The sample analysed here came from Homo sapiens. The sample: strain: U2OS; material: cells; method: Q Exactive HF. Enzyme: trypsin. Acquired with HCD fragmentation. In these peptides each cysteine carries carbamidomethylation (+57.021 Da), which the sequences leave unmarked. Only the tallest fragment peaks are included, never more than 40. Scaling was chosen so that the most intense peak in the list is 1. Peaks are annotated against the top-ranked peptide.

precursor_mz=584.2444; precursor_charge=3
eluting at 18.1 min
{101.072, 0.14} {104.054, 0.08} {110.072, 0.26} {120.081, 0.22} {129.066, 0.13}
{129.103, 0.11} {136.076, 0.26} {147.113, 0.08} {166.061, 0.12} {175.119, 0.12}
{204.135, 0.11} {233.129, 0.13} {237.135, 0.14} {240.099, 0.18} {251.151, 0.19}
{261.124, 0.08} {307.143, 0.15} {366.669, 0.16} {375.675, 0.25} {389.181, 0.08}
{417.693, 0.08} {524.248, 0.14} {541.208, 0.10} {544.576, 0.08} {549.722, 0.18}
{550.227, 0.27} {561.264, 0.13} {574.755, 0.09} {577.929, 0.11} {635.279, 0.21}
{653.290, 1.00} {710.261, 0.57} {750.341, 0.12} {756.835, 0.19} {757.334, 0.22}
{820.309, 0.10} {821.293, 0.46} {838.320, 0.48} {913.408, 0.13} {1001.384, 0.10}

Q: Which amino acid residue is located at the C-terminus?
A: Lysine, symbol K.

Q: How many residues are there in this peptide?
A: Length: 15 residues.

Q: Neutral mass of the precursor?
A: Neutral mass: 1749.711 Da; formula: (m/z − 1.00728) × 3.

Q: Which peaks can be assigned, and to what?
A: y1 +K = 147.11, y2 +G = 204.14, y5 +DAC = 550.23, y6 +C = 710.26, y7 +Q = 838.32, y8 +Y = 1001.38, y9(2+) +P = 549.72, y13(2+) = 757.33, b6 = 653.29, b7 +P = 750.34, b7(2+) = 375.68, b8 +Y = 913.41, y1-H2O = 129.10, y7-H2O = 820.31, y7-NH3 = 821.29, y9-NH3(2+) = 541.21, b6-H2O = 635.28, b7-H2O(2+) = 366.67, int PY-CO = 233.13, int PY = 261.12, int PYQ = 389.18, immonium Q = 101.07, immonium H = 110.07, immonium Y = 136.08

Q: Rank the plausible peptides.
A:
  [Carbamyl]-GHTGEKPYQCDACGK | 90%

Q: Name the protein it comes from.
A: Zinc finger protein 45 (ZNF45, Q02386), residues 409 to 423.